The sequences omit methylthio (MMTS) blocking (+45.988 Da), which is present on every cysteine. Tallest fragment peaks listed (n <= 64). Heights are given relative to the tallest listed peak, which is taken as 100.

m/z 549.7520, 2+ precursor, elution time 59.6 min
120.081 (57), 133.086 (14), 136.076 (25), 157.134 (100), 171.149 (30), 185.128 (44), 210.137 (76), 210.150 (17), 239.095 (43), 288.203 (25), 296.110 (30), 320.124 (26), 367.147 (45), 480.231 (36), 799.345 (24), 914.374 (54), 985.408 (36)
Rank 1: IADGFDLACK (prob. 0.99)
PTMs: only the fixed ones | Molecular formula: C47H75N11O15S2 | Bonds covered: 6 of 9 | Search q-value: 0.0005 | Taxon: Caenorhabditis elegans | Precursor neutral mass: 1097.489 Da
Fragment assignments:
157.134 → a(2)
120.081 → immonium F
914.374 → y(8)
367.147 → y(3)
185.128 → b(2)
985.408 → y(9)
480.231 → y(4)
296.110 → y(2)
320.124 → internal-DGF
799.345 → y(7)

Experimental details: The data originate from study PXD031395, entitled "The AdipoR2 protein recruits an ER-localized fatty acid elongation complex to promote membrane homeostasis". The study's record names Caenorhabditis elegans and Homo sapiens. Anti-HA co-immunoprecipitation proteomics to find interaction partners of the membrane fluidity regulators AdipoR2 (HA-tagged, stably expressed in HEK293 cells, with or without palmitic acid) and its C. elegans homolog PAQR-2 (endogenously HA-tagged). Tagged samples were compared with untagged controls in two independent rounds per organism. Experimental condition: material: whole worms; genotype: HA::PAQR-2 (endogenous tag); extract: anti-HA immunoprecipitate; method: Q Exactive HF, HCD. Cleavage enzyme: trypsin. MS/MS fragmentation: HCD.